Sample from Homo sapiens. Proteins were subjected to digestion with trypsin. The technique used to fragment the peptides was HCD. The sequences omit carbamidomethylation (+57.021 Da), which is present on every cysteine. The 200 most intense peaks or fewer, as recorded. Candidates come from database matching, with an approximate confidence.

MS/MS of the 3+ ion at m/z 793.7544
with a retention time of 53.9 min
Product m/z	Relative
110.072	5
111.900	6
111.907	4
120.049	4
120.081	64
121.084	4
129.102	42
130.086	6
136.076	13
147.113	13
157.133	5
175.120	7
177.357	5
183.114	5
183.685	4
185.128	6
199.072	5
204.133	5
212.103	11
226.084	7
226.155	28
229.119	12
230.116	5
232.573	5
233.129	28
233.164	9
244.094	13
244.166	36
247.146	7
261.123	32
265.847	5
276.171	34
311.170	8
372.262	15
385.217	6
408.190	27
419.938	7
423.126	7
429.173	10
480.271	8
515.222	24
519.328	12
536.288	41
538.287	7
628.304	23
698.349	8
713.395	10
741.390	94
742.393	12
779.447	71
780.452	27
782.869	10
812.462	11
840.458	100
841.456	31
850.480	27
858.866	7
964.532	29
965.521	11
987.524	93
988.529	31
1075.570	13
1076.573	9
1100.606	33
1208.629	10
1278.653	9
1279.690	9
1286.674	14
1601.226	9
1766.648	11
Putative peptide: ERNDLIVFLADQNAPYFKPK isolated at M+1 (0.90)
PTMs: none | Calculated monoisotopic mass: 2377.2430 Da | Matched intensity: 85% | Bond coverage: 14 of 19 | Observed mass: 2378.241 Da (M+1 peak) | Residues whose order the peaks leave open: E1-D4, A10-D11, P15-Y16
Annotated peaks: 120.08: F immonium, 121.08: F immonium 13C, 129.10: y1-H2O, 130.09: y1-NH3, 136.08: Y immonium, 147.11: y1, 157.13: internal LA-CO, 185.13: internal LA, 226.16: y2-H2O, 229.12: internal DL, 233.13: internal PY-CO, 244.09: internal DQ, 244.17: y2, 247.15: internal VF, 261.12: internal PY, 276.17: internal FK, 372.26: y3, 408.19: internal PYF, 429.17: internal ADQN, 515.22: b4, 519.33: y4, 536.29: internal PYFK, 538.29: y9-NH3^2, 628.30: b5, 713.40: a6, 741.39: b6, 742.39: b6 13C, 779.45: y6, 780.45: y6 13C, 812.46: a7, 840.46: b7, 841.46: b7 13C, 850.48: y7, 964.53: y8, 987.52: b8, 988.53: b8 13C, 1075.57: y9-NH3, 1076.57: y9-NH3 13C, 1100.61: b9, 1278.65: y11, 1286.67: b11